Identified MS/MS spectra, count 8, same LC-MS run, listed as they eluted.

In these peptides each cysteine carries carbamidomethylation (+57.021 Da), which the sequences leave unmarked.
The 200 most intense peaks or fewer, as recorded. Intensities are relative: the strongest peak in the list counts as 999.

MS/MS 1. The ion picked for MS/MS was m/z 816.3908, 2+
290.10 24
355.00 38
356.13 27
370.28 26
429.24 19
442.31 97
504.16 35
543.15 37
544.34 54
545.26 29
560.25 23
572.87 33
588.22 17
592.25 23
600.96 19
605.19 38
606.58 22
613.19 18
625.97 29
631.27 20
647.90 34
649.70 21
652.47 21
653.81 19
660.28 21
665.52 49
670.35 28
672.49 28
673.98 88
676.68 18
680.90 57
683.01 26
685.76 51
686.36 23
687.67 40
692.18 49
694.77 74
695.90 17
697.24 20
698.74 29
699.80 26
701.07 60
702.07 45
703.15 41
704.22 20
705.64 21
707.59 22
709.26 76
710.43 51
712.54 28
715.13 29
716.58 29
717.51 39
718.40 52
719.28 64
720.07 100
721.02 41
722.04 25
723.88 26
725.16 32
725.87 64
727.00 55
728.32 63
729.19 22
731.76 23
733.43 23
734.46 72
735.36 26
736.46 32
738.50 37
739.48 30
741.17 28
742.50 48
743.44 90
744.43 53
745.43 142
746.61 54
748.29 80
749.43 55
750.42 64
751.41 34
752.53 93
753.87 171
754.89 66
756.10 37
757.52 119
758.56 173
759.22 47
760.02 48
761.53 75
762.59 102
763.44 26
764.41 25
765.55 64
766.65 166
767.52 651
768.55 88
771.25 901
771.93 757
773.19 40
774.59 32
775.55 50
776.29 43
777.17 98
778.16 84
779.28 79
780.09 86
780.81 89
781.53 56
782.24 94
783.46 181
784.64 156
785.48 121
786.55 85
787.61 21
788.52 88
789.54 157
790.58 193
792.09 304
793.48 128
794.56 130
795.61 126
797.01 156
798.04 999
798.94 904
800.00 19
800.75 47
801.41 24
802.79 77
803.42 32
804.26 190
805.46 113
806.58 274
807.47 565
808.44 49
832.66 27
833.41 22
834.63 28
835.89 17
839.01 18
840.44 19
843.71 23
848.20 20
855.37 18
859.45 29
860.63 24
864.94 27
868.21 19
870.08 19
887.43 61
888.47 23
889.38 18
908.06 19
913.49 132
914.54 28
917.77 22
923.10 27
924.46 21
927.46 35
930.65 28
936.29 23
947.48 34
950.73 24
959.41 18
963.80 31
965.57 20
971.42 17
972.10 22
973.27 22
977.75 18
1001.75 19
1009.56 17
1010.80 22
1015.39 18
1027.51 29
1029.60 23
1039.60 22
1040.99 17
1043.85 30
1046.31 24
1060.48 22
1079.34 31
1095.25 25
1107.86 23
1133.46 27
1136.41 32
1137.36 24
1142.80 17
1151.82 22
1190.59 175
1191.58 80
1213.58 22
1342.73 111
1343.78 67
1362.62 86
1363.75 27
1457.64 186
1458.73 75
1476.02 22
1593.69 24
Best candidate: LRGDYNPAPSAAEDR (99%)
Calculated monoisotopic mass: 1630.7699 Da
Precursor error: -1.8 ppm
Bond coverage: 8 of 14
Order not fixed by the main ion series: L1-R2, G3-D4, P7-A8, P9-A12
Peaks accounted for: y2 +DR 290.10 | y7 745.43 | y9 +PA 913.49 | y10 +N 1027.51 | y11 +Y 1190.59 | y13 +GD 1362.62 | b4 442.31 | b8 887.43 | b12 1213.58 | b13 +E 1342.73 | b14 +D 1457.64 | parent-H2O++ 807.47 | y7 M+1 746.61 | b8 M+1 888.47 | y9 M+1 914.54 | y11 M+1 1191.58 | b13 M+1 1343.78 | y13 M+1 1363.75 | b14 M+1 1458.73

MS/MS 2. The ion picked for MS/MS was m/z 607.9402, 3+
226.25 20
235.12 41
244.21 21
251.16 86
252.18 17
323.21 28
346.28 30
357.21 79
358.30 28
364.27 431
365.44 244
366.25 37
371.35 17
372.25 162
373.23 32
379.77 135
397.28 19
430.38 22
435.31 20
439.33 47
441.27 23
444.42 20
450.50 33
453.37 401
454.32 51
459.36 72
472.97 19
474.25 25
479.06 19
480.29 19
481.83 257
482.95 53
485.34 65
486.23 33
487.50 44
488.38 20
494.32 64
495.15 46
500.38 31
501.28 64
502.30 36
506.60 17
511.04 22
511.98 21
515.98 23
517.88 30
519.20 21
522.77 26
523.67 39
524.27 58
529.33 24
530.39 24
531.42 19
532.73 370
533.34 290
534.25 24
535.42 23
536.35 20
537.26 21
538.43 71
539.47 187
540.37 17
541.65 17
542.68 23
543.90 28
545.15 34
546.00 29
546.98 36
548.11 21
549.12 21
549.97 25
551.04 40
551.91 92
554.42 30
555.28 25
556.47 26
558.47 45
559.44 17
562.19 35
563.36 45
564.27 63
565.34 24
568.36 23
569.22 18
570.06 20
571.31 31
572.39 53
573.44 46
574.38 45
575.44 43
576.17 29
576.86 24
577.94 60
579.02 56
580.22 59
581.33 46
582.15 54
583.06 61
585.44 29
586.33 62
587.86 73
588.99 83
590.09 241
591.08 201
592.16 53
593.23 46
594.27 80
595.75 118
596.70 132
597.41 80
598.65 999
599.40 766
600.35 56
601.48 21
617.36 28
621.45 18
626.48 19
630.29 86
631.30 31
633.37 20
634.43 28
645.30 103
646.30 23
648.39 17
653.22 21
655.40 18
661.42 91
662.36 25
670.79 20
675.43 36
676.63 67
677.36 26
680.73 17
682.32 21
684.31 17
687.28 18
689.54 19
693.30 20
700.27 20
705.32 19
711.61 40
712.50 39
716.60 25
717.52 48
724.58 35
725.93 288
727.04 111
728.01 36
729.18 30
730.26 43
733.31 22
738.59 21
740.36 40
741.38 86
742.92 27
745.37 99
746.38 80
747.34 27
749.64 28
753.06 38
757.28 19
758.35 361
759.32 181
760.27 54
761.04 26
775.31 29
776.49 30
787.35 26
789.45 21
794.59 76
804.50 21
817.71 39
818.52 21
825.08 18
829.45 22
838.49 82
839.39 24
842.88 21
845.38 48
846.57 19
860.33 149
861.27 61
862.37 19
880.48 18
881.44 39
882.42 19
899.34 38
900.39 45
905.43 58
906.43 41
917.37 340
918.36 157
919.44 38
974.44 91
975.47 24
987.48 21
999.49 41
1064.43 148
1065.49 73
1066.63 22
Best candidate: HPHSDAIFGDDEEPGAK (99%)
Calculated monoisotopic mass: 1820.7966 Da
Precursor error: +1.2 ppm
Bond coverage: 10 of 16
Order not fixed by the main ion series: H1-P2, H3-A6, P14-A16
Peaks accounted for: y4 372.25 | y5 +E 501.28 | y5++ 251.16 | y6 +E 630.29 | y7 +D 745.37 | y8 +D 860.33 | y9 +G 917.37 | y10 +F 1064.43 | y10++ 532.73 | b2 +HP 235.12 | b6 645.30 | b7 +I 758.35 | b7++ 379.77 | b8 +F 905.43 | b8++ 453.37 | b9++ +G 481.83 | b10++ +D 539.47 | b11++ +D 596.70 | b12++ +E 661.42 | b16++ 838.49 | y14++ or b13++ 725.93 | y6 M+1 631.30 | b6 M+1 646.30 | b7 M+1 759.32 | y8 M+1 861.27 | b8 M+1 906.43 | y9 M+1 918.36 | y10 M+1 1065.49

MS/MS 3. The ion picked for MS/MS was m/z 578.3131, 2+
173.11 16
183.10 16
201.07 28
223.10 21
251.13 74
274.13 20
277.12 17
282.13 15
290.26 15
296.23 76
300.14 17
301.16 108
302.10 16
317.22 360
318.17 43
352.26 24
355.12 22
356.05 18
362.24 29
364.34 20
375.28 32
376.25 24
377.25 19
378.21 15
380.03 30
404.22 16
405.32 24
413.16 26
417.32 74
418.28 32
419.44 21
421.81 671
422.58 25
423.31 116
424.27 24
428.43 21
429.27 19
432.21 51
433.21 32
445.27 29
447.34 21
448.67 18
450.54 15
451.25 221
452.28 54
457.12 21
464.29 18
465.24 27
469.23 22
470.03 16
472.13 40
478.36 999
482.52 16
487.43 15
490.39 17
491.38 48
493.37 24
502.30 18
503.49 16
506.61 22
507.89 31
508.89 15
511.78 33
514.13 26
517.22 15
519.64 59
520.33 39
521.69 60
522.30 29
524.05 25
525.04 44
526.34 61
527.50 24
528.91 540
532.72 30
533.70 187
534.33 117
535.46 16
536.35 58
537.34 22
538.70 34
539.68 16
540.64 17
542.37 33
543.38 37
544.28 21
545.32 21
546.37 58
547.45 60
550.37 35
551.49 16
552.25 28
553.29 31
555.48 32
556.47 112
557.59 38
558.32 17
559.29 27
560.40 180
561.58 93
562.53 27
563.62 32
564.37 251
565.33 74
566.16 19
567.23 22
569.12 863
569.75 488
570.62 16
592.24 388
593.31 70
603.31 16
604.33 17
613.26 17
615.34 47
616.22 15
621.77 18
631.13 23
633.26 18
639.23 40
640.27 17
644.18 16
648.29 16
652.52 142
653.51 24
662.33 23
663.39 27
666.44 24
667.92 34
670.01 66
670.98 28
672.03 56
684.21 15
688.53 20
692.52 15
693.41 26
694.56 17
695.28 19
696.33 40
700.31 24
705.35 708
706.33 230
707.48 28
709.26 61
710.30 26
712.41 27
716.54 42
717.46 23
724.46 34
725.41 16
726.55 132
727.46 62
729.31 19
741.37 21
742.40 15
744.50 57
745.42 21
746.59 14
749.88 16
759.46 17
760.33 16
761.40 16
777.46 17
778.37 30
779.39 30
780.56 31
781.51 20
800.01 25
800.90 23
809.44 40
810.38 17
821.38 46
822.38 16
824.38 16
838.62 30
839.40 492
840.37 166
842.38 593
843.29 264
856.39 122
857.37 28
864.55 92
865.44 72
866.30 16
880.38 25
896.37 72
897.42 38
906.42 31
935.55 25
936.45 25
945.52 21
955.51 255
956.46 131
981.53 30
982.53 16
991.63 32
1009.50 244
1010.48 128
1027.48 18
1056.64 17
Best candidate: VTLHICDGIK (99%)
Calculated monoisotopic mass: 1154.6118 Da
Precursor error: -0.1 ppm
Bond coverage: 9 of 9
Order not fixed by the main ion series: none
Peaks accounted for: y3 +GIK 317.22 | y4 +D 432.21 | y5 +C 592.24 | y6 +I 705.35 | y7 +H 842.38 | y7++ 421.81 | y8 +L 955.51 | y8++ 478.36 | y9++ +T 528.91 | b2 +VT 201.07 | b4 +LH 451.25 | b5 +I 564.37 | b6 +C 724.46 | b7 +D 839.40 | b8 +G 896.37 | b9 +I 1009.50 | b3-H2O 296.23 | b5-H2O 546.37 | b7-H2O 821.38 | a4 423.31 | parent-H2O++ 569.12 | b4 M+1 452.28 | b5 M+1 565.33 | y5 M+1 593.31 | b6 M+1 725.41 | b7-H2O M+1 822.38 | b7 M+1 840.37 | y7 M+1 843.29 | b8 M+1 897.42 | y8 M+1 956.46 | b9 M+1 1010.48

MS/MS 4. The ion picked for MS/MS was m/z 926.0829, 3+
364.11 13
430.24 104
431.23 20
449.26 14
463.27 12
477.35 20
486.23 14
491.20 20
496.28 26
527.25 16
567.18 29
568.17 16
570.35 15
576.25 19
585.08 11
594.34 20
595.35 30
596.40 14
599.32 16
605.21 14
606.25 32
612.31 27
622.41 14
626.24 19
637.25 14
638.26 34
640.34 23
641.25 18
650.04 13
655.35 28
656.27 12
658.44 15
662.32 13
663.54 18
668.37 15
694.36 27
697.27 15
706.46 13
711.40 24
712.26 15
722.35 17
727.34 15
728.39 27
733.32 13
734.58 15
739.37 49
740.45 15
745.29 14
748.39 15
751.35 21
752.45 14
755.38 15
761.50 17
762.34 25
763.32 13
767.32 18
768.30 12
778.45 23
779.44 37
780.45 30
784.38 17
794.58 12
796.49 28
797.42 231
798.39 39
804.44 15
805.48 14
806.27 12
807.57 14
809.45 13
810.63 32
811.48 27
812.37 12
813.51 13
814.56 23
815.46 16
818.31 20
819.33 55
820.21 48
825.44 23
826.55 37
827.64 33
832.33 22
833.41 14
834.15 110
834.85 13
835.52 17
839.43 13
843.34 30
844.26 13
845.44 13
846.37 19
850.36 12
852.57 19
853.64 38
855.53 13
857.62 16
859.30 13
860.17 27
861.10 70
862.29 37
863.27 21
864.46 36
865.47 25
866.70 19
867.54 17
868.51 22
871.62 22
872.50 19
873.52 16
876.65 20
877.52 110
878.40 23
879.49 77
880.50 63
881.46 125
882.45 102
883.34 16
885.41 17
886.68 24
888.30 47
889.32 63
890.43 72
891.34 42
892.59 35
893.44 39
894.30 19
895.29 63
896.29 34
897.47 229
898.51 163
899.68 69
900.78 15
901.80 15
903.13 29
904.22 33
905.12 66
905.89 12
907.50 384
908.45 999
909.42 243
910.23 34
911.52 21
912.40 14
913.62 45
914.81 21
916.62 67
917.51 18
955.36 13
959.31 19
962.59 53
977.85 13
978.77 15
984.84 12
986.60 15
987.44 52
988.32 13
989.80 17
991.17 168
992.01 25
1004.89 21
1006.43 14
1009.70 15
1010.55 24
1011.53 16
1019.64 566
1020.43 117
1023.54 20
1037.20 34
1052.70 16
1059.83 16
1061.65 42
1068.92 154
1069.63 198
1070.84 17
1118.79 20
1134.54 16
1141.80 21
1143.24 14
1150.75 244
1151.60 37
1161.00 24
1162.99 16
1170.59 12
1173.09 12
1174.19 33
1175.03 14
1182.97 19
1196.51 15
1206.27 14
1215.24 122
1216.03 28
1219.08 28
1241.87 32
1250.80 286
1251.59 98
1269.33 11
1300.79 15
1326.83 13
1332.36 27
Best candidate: IYAEYVGGAVTCDAHHM(+15.99)TEPQPEGK (98%)
Calculated monoisotopic mass: 2775.2269 Da
Precursor error: +0.0 ppm
Bond coverage: 9 of 24
Order not fixed by the main ion series: I1-Y2, G8-V10, T11-E19, P20-Q21, P22-K25
Peaks accounted for: y4 430.24 | y6 +PQ 655.35 | y18++ 991.17 | y19++ +G 1019.64 | y20++ +V 1068.92 | y21++ +Y 1150.75 | y22++ +E 1215.24 | y23++ +A 1250.80 | y23+++ 834.15 | b4 477.35 | b5 +Y 640.34 | b6 +V 739.37 | b7 +G 796.49 | b10 +GAV 1023.54 | y15++ or b24+++ 877.52 | y4 M+1 431.23 | y6 M+1 656.27 | b6 M+1 740.45

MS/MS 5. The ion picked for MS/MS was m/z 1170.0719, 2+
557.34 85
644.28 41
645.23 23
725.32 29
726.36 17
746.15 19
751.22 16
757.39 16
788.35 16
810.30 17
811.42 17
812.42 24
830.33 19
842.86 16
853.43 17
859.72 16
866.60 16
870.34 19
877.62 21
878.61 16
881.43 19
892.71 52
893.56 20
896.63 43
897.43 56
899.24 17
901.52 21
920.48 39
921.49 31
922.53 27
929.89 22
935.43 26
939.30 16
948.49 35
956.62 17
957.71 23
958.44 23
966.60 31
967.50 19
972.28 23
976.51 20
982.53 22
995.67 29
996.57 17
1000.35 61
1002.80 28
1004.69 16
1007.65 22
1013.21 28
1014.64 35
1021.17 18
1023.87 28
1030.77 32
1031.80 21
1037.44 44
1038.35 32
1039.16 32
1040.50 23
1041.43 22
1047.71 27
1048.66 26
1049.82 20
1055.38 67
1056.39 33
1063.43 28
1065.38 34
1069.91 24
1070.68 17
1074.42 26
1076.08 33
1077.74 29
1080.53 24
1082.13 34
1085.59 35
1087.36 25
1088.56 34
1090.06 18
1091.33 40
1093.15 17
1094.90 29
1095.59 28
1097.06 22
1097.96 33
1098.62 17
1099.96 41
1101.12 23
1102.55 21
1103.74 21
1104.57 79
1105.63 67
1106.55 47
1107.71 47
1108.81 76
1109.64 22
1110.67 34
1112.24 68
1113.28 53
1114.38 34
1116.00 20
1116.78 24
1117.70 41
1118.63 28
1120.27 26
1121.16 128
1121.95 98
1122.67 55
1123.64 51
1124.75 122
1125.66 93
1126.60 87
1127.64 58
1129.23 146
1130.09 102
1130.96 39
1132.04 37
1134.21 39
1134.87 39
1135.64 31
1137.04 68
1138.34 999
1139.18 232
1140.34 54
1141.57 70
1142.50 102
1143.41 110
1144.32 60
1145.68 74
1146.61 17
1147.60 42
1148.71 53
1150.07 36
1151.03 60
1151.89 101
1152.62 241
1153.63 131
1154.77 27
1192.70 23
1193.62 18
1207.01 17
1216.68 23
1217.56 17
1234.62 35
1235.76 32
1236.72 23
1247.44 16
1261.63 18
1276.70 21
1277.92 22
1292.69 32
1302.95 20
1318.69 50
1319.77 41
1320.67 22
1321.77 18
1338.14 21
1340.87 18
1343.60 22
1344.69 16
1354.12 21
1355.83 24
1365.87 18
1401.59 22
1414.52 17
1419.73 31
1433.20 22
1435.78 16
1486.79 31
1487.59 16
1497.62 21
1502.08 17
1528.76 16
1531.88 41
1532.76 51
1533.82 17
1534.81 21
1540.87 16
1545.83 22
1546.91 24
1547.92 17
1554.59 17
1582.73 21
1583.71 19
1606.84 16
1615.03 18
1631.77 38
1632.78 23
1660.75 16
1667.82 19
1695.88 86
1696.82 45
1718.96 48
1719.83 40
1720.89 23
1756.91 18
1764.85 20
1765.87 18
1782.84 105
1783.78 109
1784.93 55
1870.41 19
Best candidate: RPTEVSCAVM(+15.99)SGQYLSPAELK (90%)
Calculated monoisotopic mass: 2338.1297 Da
Precursor error: -0.2 ppm
Bond coverage: 7 of 20
Order not fixed by the main ion series: R1-A8, V9-M10, G12-Q13, P17-K21
Peaks accounted for: y5 557.34 | y6 +S 644.28 | y8 +YL 920.48 | y11 +SGQ 1192.70 | b8 901.52 | b10 +VM(+15.99) 1147.60 | b11 +S 1234.62 | b13 +GQ 1419.73 | b14 +Y 1582.73 | b15 +L 1695.88 | b16 +S 1782.84 | b7-H2O 812.42 | b9-H2O 982.53 | b16-H2O 1764.85 | y11 M+1 1193.62 | b11 M+1 1235.76 | b14 M+1 1583.71 | b15 M+1 1696.82 | b16 M+1 1783.78

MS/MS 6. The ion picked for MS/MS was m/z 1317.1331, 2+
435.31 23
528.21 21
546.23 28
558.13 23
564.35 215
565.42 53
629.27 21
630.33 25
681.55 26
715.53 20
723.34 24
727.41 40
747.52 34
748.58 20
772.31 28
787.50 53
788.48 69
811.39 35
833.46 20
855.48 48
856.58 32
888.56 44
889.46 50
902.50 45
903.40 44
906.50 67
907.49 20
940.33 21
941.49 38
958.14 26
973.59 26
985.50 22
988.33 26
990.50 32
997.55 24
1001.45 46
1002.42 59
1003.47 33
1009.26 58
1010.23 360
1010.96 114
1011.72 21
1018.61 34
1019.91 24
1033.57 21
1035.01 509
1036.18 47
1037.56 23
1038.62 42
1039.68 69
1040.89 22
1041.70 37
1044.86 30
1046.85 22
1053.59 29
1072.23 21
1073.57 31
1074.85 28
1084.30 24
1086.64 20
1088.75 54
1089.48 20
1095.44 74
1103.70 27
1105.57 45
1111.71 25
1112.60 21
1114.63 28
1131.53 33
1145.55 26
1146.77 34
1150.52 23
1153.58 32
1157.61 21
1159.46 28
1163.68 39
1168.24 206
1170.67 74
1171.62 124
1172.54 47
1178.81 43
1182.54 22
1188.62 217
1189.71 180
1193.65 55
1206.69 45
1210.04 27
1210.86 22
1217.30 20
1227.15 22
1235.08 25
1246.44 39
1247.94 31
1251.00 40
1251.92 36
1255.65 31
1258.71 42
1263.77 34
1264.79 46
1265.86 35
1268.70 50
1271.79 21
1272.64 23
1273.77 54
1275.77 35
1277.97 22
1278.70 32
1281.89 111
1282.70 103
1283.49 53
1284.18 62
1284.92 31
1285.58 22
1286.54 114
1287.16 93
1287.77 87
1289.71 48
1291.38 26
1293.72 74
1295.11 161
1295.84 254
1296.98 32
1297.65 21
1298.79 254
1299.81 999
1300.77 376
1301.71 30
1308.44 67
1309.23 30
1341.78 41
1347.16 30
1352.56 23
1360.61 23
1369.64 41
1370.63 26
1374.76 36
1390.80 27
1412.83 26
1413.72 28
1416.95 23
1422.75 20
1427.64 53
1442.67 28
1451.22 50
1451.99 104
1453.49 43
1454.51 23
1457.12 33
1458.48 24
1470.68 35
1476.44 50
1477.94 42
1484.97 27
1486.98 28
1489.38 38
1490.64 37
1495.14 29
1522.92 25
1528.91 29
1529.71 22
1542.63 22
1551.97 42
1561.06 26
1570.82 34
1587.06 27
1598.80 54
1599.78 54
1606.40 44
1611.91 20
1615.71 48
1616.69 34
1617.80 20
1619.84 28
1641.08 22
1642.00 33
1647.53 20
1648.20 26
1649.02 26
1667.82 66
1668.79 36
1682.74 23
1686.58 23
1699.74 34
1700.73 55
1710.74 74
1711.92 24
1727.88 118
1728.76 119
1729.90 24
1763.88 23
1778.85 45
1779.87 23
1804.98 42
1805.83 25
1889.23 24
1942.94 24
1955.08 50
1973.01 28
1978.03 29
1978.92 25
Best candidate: RAQTAQAQYSTYTQEQVDEIFR (99%)
Calculated monoisotopic mass: 2632.2518 Da
Precursor error: -0.0 ppm
Bond coverage: 12 of 21
Order not fixed by the main ion series: R1-Q6, Q14-E15, Q16-V17, I20-R22
Peaks accounted for: y3 +IFR 435.31 | y4 +E 564.35 | y7 +QVD 906.50 | y9 +QE 1163.68 | y11 +YT 1427.64 | y13 +ST 1615.71 | y14 +Y 1778.85 | y16 +AQ 1978.03 | b7 727.41 | b8 +Q 855.48 | b10 +YS 1105.57 | b11 +T 1206.69 | b12 +Y 1369.64 | b13 +T 1470.68 | b15 +QE 1727.88 | b17 +QV 1955.08 | b9-NH3 1001.45 | b11-H2O 1188.62 | a9 990.50 | y4 M+1 565.42 | b8 M+1 856.58 | y7 M+1 907.49 | b11-H2O M+1 1189.71 | b12 M+1 1370.63 | y13 M+1 1616.69 | b15 M+1 1728.76 | y14 M+1 1779.87 | y16 M+1 1978.92

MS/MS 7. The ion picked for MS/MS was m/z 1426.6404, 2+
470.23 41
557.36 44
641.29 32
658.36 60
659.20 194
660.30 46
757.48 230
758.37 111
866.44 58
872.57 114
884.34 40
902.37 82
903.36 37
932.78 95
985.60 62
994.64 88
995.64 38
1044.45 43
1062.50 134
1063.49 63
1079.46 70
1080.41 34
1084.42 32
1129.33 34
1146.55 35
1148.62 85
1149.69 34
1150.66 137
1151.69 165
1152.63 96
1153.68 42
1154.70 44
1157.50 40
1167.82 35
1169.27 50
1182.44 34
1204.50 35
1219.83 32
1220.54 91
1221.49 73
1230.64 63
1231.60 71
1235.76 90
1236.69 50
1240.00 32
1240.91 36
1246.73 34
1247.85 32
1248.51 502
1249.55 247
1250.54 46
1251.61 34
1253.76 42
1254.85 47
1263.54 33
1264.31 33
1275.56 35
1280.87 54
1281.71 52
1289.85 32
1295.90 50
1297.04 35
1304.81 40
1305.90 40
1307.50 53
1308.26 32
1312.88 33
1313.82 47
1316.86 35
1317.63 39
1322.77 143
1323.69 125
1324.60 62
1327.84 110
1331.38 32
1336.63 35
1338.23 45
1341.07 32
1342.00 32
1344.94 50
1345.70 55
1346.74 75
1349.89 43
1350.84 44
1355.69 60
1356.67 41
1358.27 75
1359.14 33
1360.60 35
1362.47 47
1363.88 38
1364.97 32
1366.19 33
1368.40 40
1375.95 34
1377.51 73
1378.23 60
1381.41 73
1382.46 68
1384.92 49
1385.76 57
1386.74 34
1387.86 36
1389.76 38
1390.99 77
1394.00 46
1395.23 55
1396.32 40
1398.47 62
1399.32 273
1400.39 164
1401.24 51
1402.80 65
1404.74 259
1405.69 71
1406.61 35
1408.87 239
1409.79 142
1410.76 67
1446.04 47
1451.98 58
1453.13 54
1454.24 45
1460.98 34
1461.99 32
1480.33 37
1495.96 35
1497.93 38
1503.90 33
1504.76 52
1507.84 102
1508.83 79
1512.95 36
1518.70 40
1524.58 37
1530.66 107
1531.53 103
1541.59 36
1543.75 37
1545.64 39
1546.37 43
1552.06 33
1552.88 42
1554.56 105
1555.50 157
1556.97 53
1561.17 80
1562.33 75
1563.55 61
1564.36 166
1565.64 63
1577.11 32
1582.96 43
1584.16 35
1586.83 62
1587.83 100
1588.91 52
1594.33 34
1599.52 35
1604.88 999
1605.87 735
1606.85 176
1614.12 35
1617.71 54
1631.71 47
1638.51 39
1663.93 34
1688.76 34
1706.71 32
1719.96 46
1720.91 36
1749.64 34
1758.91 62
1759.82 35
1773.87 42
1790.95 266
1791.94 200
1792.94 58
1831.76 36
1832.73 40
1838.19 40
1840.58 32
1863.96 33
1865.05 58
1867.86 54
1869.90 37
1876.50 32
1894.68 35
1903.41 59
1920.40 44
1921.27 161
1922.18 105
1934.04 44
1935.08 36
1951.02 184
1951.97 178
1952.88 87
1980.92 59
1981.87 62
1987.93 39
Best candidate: HGSDFDGWCWPGQSSYLDVTSPVVR (99%)
Calculated monoisotopic mass: 2851.2660 Da
Precursor error: +0.1 ppm
Bond coverage: 13 of 24
Order not fixed by the main ion series: H1-D6, G7-W8, G12-Q13, S21-R25
Peaks accounted for: y5 557.36 | y6 +T 658.36 | y7 +V 757.48 | y8 +D 872.57 | y9 +L 985.60 | y10 +Y 1148.62 | y11 +S 1235.76 | y12 +S 1322.77 | y14 +GQ 1507.84 | y15 +P 1604.88 | y16 +W 1790.95 | y17 +C 1951.02 | b6 659.20 | b8 +GW 902.37 | b9 +C 1062.50 | b10 +W 1248.51 | b13 +PGQ 1530.66 | b14 +S 1617.71 | b16 +SY 1867.86 | b17 +L 1980.92 | y15-H2O 1586.83 | y15-NH3 1587.83 | b6-H2O 641.29 | b8-H2O 884.34 | b9-H2O 1044.45 | a10 1220.54 | b6 M+1 660.30 | y7 M+1 758.37 | b8 M+1 903.36 | b9 M+1 1063.49 | y10 M+1 1149.69 | y11 M+1 1236.69 | b10 M+1 1249.55 | y12 M+1 1323.69 | y14 M+1 1508.83 | b13 M+1 1531.53 | y15-NH3 M+1 1588.91 | y15 M+1 1605.87 | y16 M+1 1791.94 | y17 M+1 1951.97 | b17 M+1 1981.87

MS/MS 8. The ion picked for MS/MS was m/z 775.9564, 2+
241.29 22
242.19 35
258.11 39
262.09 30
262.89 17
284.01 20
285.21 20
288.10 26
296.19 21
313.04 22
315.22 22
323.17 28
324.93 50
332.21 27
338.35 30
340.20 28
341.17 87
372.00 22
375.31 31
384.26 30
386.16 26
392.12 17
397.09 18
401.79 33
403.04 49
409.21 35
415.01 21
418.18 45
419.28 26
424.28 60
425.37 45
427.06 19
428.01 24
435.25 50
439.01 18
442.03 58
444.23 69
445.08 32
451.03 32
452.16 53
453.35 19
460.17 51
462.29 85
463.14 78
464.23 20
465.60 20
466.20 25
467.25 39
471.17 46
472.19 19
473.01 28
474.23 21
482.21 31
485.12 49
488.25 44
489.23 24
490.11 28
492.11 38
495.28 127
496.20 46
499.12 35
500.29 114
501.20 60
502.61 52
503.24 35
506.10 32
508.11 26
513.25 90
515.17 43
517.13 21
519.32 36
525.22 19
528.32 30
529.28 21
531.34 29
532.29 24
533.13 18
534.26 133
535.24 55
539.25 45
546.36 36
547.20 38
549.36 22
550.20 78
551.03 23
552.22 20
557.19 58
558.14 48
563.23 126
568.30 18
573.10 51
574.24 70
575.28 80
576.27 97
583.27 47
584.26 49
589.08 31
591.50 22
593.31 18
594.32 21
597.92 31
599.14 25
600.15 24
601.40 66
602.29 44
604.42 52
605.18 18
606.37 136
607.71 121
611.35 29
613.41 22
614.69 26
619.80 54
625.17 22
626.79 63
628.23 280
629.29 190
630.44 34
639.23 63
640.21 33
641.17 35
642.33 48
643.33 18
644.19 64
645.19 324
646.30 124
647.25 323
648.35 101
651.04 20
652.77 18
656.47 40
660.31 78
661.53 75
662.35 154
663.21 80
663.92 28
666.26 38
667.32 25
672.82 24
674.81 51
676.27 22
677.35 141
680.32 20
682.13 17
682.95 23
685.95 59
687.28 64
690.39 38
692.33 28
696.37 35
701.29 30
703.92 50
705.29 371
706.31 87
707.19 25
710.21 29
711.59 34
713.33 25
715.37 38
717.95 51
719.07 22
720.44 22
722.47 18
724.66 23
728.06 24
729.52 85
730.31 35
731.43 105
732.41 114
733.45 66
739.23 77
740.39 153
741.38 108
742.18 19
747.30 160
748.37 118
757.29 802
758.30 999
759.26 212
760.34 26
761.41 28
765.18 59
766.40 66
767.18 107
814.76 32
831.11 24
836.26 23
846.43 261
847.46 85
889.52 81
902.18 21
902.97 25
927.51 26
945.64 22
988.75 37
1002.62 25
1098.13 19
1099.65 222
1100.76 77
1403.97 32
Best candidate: (-17.03)-QLLNPGVAIVQFLR (99%)
Calculated monoisotopic mass: 1549.8980 Da
Precursor error: +0.1 ppm
Bond coverage: 7 of 13
Order not fixed by the main ion series: Q1-N4, A8-I9, Q11-F12, L13-R14
Peaks accounted for: y2 +LR 288.10 | y4 +QF 563.23 | y5 +V 662.35 | y7 +AI 846.43 | y9 +GV 1002.62 | y10 +P 1099.65 | b4 452.16 | b6 +PG 606.37 | b7 +V 705.29 | b9 +AI 889.52 | y3-NH3 418.18 | y6-H2O 757.29 | b7-H2O 687.28 | a7 677.35 | b8-H2O or y6-NH3 758.30 | parent-H2O++ 767.18 | b4 M+1 453.35 | y5 M+1 663.21 | b7 M+1 706.31 | y7 M+1 847.46 | y10 M+1 1100.76

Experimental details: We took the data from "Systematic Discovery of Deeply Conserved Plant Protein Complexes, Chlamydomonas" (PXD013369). Species sampled: Chlamydomonas reinhardtii. Sample details: run type: fraction series; material: whole cells; fraction: 50. Peptides were generated by digestion with trypsin. These are CID spectra. Fragment tolerance: 0.5 m/z.